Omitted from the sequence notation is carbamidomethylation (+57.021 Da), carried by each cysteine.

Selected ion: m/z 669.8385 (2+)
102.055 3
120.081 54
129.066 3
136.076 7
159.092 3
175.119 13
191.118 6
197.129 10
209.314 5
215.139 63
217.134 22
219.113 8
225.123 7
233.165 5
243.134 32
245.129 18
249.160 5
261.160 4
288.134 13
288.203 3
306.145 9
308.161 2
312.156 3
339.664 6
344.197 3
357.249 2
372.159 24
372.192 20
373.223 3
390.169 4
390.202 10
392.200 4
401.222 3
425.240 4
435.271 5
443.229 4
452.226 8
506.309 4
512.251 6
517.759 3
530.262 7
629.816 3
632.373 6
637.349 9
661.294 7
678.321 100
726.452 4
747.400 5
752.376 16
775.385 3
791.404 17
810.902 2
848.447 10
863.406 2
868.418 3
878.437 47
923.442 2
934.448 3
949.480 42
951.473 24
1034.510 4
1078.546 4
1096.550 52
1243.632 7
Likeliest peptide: EIFASLPEYNR (prob. 99%)
Molecular formula: C61H91N15O19
Theoretical neutral mass: 1337.6616 Da
Intensity explained: 69%
Cleavages seen: 7 of 10
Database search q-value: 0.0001
Organism: Synechocystis sp.
Order taken from the database: E1-I2, P7-E8, Y9-N10
Peak identities:
a1	102.06
immonium F	120.08
immonium Y	136.08
y1	175.12
int(FA-CO)	191.12
a2	215.14
int(FA)	219.11
b2-H2O	225.12
int(IF-CO)	233.17
b2	243.13
int(IF)	261.16
int(FAS-H2O)	288.13
int(FAS)	306.15
y5(2+)	339.66
b3-H2O	372.19
b3	390.20
b4-H2O	443.23
y3	452.23
b5-H2O	530.26
y5-NH3	661.29
y5	678.32
y6	791.40
y7	878.44
y8	949.48
y9	1096.55
Another precursor seems to contribute: ELM[Oxidation]AQDMAFIR/2 at m/z 670.82, with y2 288.20, b3 390.17, y3 435.27, y4 506.31, y5 637.35, y6 752.38, y8 951.47

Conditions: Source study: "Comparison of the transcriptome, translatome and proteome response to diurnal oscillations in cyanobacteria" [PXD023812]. The sample was obtained from Synechocystis sp. PCC 6803 substr. GT-I. Protein digestion was performed with trypsin. The measurements used Q Exactive HF as the mass spectrometer and HCD for fragmentation.